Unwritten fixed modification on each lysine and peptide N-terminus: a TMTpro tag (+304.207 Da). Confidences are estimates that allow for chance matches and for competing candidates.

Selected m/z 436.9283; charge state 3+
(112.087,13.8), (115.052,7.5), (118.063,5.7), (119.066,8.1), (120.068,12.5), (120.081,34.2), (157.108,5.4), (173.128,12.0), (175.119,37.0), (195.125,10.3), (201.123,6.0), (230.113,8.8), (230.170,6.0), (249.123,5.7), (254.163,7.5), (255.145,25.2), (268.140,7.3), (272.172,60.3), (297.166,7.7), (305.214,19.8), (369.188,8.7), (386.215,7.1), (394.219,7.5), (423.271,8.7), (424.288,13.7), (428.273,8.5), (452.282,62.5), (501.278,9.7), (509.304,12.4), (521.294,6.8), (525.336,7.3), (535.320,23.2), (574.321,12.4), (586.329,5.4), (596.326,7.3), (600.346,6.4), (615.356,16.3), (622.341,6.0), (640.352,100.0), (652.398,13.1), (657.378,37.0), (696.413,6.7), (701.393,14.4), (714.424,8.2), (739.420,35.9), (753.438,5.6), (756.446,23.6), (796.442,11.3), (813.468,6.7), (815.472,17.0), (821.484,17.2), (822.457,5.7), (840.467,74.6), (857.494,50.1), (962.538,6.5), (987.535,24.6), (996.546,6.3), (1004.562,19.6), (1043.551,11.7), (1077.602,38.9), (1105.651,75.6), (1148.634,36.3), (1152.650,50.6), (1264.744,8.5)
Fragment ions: y1 175.119; y2 272.172; y3 428.273; y5 657.378; y6 756.446; y7 857.494; b1 452.282; b3 652.398; y1-H2O 157.108; y2-H2O 254.163; y2-NH3 255.145; y5-NH3 640.352; y6-NH3 739.420; y7-NH3 840.467; b2-H2O 535.320; a1 424.288; a2 525.336; internal TV-CO 173.128; internal TV 201.123; internal TQ 230.113; internal TQR 386.215; immonium R-NH3 112.087; immonium F 120.081; tag ion 305.214
Likeliest peptide: FTVTQRPR
ID confidence: confident
Modified residues: only the fixed ones
Molecular formula: C52[13C]7H98N16[15N]2O15
Mass error: -0.3 ppm
Intensity explained: 56%
From protein: Basement membrane-specific heparan sulfate proteoglycan core protein (Hspg2, E9PZ16)
Residues the ladder does not order: T4-Q5

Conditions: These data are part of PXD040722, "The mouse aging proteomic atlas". Sample source (organism): Mus musculus. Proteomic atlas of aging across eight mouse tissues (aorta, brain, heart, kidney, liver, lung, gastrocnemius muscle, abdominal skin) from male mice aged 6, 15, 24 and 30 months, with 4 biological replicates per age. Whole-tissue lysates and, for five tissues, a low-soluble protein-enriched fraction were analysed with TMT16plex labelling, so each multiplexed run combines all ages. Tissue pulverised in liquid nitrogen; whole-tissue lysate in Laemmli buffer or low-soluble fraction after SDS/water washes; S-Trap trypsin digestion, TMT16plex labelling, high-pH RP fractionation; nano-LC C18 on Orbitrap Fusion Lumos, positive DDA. Sample details: strain: C57BL/6J; genotype: wild type; mixed in run: ages 6, 15, 24 and 30 months. The peptides come from proteins digested with trypsin. Instrument for these spectra: Orbitrap Fusion Lumos.